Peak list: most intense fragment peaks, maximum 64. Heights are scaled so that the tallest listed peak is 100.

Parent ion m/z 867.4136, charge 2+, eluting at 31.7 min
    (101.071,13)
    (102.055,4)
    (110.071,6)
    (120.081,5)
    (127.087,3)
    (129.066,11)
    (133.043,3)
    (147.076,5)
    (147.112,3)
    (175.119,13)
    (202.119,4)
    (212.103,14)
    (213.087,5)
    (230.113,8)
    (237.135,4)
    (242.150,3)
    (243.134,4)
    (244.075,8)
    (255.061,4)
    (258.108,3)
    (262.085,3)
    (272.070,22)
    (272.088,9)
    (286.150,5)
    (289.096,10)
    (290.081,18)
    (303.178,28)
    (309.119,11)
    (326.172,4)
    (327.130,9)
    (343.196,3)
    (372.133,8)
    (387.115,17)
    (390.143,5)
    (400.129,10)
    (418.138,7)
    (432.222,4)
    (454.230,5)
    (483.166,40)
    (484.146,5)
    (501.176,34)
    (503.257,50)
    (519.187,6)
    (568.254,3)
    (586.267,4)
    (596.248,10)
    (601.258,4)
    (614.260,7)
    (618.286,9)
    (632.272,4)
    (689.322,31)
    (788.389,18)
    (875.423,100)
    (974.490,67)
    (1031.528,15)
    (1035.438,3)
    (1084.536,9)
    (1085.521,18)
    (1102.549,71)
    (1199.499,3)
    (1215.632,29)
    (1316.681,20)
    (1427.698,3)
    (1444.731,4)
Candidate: Q(+0.98)C(+57.02)QTLQVSVADAEQR [98%]
Mods: deamidation on Q1 and carbamidomethylation on C2 | Calculated mass: 1732.8050 Da | Precursor error: +4.4 ppm | Explained intensity: 76% | Bond coverage: 13 of 14 | Protein: Keratin, type II cytoskeletal 4 (KRT4, P19013) | Organism: Homo sapiens | Order not fixed by the main ion series: Q1-C2
Fragment annotation: y8 at 875.423; y10 at 1102.549; y9 at 974.490; y4 at 503.257; b4-H2O at 501.176; y6 at 689.322; y11 at 1215.632; y2 at 303.178; b2-H2O at 272.070; y12 at 1316.681; y7 at 788.389; y10-NH3 at 1085.521; b2 at 290.081; internal QT-H2O at 212.103; Imm-Q at 101.071; y1 at 175.119; b3-H2O at 400.129; internal C(+57.02)Q at 289.096; y10-H2O at 1084.536; y5 at 618.286; internal QT at 230.113; b5-H2O at 614.260; b3 at 418.138; b4 at 519.187; y2-NH3 at 286.150; a3 at 390.143; y5-NH3 at 601.258; y3 at 432.222; a1 at 102.055; y13 at 1444.731; b5 at 632.272; internal QT-CO at 202.119; internal QTL at 343.196; Imm-C(cam) at 133.043; internal LQ at 242.150; internal EQ at 258.108; a2 at 262.085

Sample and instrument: The sample comes from Homo sapiens. Experimental condition: clinical group: histologically normal; time: adult; material: esophagus; extract: basic reversed-phase peptide fractionation; method: basic reversed-phase fractionation, LTQ Orbitrap Velos; fraction: 24. Cleaved with trypsin. The fragmentation method was HCD.